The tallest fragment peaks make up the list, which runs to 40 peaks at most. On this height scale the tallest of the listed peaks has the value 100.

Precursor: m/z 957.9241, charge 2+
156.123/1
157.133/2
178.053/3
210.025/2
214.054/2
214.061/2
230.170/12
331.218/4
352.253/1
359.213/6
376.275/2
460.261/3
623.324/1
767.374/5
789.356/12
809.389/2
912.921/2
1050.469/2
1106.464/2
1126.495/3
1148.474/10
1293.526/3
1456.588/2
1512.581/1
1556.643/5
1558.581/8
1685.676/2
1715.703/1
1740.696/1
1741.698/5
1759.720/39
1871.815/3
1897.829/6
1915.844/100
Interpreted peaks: [(376.275, "y1+"), (767.374, "y4+"), (1106.464, "y7+"), (1556.643, "y11+"), (359.213, "b1+"), (460.261, "b2+"), (623.324, "b3+"), (809.389, "b5+"), (1148.474, "b8+"), (331.218, "a1+"), (230.170, "intact tag")]
Putative peptide: (tmt)-ETYGEMADC(cam)C(cam)AK(tmt) with a sodium ion in place of a proton (+21.982 Da); the site is not settled
P(correct): 0.90
From protein: Albumin (ALB, P02768)

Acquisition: Taxon: Homo sapiens. The sample: material: esophageal biopsy; multiplexed: Barrett's esophagus, paired adjacent normal and non-Barrett's control biopsies. The proteins were cleaved with trypsin. Analysis was carried out on Q Exactive HF-X. Fragments with a clear isotope pattern were recalculated as singly charged ions.